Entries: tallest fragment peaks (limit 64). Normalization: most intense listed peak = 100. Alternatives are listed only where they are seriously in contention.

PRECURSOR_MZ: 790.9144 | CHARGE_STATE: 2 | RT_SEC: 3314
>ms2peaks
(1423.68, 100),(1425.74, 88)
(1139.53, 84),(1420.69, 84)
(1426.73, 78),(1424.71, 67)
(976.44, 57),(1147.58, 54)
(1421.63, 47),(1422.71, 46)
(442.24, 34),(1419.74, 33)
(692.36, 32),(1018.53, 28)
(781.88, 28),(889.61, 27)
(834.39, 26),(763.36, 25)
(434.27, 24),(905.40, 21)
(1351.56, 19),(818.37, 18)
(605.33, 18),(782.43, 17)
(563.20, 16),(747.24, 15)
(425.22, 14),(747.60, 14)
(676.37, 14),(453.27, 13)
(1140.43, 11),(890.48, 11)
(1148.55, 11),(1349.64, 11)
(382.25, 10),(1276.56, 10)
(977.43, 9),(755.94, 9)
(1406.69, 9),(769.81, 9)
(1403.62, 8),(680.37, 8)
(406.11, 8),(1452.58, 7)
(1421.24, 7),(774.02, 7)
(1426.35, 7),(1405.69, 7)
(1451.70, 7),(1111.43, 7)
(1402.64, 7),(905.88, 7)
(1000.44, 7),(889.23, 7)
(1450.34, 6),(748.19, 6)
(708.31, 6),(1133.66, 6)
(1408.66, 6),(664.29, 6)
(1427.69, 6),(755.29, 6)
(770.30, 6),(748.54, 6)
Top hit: [+304.2071]-EEEAAAAYPLGR
Reliability: near certain, 99%
Mods: a TMTpro tag on the N-terminus | Bonds covered: 10 of 11 | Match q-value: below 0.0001 | Protein: Putative short chain oxidoreductase (KY5_1079c, A0A291Q3M2) | Position in protein: 206-217 | Measured neutral mass: 1579.814 Da
Fragment annotation:
406.11,a1
425.22,y4-17
434.27,b1
442.24,y4
563.20,b2
605.33,y5
664.29,a3
676.37,y6
692.36,b3
763.36,b4
781.88,p-18^2
818.37,y8
834.39,b5
889.61,y9
890.48,y9 M+1
905.40,b6
976.44,b7
977.43,b7 M+1
1000.44,y10-18
1018.53,y10
1139.53,b8
1140.43,b8 M+1
1147.58,y11
1148.55,y11 M+1
1349.64,b10
1406.69,b11

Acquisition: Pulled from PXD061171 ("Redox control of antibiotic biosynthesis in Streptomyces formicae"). The sample analysed here came from Streptomyces formicae. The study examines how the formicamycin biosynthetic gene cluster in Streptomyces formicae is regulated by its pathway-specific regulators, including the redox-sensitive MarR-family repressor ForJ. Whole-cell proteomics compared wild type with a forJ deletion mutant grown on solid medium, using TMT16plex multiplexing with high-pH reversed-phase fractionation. Sample conditions: material: whole-cell biomass; medium: SFM agar; time: 5 days growth. The proteins had been digested by trypsin. The peptide ions were fragmented by CID; the mass spectrometer was Orbitrap Eclipse. MS2 resolution: low (0.5 m/z tolerance).